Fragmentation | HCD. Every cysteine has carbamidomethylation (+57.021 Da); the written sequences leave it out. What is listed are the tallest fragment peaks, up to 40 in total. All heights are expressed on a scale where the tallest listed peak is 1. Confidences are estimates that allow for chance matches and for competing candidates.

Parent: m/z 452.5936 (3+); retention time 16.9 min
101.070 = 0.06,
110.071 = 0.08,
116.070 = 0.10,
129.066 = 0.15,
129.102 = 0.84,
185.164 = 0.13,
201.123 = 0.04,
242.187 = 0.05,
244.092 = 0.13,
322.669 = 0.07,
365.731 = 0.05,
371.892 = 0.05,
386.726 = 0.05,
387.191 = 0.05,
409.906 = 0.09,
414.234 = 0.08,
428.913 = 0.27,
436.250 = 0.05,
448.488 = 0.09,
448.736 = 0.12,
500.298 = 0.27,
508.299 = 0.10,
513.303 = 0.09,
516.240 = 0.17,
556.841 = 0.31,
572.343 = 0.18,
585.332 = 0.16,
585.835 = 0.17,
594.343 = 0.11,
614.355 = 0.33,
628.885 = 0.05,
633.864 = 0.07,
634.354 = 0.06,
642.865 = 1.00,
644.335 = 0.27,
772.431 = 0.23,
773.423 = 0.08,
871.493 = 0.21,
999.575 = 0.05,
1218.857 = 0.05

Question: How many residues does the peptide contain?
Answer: 12 amino acid residues.

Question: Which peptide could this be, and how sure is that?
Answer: AGDIKVKKERDP (99%)

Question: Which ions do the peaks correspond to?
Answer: 101.070 (a2), 116.070 (y1), 129.066 (b2), 242.187 (internal IK), 244.092 (b3), 322.669 (y5 2+), 409.906 (y10 3+), 414.234 (internal GDIK), 428.913 (y11 3+), 436.250 (y7 2+), 500.298 (y8 2+), 516.240 (y4), 556.841 (y9 2+), 614.355 (y10 2+), 633.864 (y11-H2O 2+), 634.354 (y11-NH3 2+), 642.865 (y11 2+), 644.335 (y5), 772.431 (y6), 871.493 (y7)